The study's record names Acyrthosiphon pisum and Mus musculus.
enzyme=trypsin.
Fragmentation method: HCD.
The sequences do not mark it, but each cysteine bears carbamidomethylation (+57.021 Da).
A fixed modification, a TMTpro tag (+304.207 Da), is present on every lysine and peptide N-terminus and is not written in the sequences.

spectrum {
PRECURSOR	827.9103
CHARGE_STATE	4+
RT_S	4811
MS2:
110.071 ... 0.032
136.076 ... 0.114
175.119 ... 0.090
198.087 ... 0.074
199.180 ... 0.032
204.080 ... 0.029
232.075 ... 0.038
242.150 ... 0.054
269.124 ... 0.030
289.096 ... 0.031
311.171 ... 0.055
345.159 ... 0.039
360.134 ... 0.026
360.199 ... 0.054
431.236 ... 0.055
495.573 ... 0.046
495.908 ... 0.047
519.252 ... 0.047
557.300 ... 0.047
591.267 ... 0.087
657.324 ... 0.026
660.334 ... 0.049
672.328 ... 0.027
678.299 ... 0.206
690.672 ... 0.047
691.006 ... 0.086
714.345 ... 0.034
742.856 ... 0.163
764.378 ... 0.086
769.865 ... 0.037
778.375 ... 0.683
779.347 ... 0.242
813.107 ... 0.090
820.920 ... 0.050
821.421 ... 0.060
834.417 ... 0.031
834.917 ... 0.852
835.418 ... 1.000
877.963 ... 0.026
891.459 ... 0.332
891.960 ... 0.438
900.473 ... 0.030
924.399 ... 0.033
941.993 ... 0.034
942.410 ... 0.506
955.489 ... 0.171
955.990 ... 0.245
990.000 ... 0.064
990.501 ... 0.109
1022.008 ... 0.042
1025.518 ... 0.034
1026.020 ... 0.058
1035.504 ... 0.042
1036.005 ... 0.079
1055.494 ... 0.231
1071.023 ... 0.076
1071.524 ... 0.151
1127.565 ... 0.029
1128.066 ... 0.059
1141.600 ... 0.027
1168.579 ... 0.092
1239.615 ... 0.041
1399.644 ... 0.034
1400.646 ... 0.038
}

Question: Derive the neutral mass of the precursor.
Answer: Subtract 1.00728 from the m/z and multiply the result by 4: 3307.612 Da.

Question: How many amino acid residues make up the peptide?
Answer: 26 residues.

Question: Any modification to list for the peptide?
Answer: None to report.

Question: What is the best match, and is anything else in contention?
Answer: HDDRLNEENGALLQCALLYTSCAGQR (prob. 0.99)

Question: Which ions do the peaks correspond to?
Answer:
- 110.071: imm H
- 136.076: imm Y
- 175.119: y1
- 204.080: int(CA-CO)
- 232.075: int(CA)
- 242.150: int(LQ)
- 289.096: int(QC)
- 345.159: int(CAL)
- 360.134: int(QCA)
- 360.199: y3
- 431.236: y4
- 495.573: b10^3
- 495.908: b10^3+i
- 519.252: b11^3
- 557.300: b2
- 591.267: y5
- 657.324: b8^2
- 672.328: b3
- 678.299: y6
- 690.672: b15^3
- 691.006: b15^3+i
- 714.345: b9^2
- 742.856: b10^2
- 769.865: b11-NH3^2
- 778.375: b11^2
- 779.347: y7
- 834.917: b12^2
- 835.418: b12^2+i
- 891.459: b13^2
- 891.960: b13^2+i
- 924.399: y8-H2O
- 942.410: y8
- 955.489: b14^2
- 955.990: b14^2+i
- 1035.504: b15^2
- 1036.005: b15^2+i
- 1055.494: y9
- 1071.023: b16^2
- 1071.524: b16^2+i
- 1127.565: b17^2
- 1128.066: b17^2+i
- 1168.579: y10
- 1239.615: y11
- 1399.644: y12
- 1400.646: y12+i